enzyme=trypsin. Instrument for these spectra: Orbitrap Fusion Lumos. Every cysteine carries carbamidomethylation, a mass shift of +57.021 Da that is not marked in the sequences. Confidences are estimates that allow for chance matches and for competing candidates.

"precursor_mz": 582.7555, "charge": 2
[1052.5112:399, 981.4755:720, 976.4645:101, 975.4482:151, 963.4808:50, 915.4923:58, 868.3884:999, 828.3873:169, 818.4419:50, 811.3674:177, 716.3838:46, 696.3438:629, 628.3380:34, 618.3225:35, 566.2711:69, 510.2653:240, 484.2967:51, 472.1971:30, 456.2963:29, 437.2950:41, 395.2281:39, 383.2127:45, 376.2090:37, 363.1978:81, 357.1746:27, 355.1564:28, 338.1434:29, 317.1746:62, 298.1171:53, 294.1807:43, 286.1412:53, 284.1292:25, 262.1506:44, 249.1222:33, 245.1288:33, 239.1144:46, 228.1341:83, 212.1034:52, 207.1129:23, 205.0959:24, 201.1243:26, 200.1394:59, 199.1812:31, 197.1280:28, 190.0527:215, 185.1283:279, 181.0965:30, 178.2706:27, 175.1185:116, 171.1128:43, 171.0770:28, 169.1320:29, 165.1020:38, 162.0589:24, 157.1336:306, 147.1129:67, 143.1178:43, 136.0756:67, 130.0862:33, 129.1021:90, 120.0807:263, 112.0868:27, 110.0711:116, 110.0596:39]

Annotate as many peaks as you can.
120.0807 imm(F), 129.1021 y1-H2O, 130.0862 y1-NH3, 147.1129 y1, 162.0589 a1, 190.0527 b1, 294.1807 y2, 395.2281 y3, 811.3674 y8-NH3, 828.3873 y8, 975.4482 y9

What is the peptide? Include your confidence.
[+42.0106]-M[+15.9949]FGGFGDTFK
Est. probability: 99%
Alternative assignments: nothing close
Likely co-fragmented peptide: LALGDWFTSR/2 at m/z 583.30, with 175.1185 y1, 185.1283 b2, 262.1506 y2, 363.1978 y3, 510.2653 y4, 696.3438 y5, 868.3884 y7, 981.4755 y8, 1052.5112 y9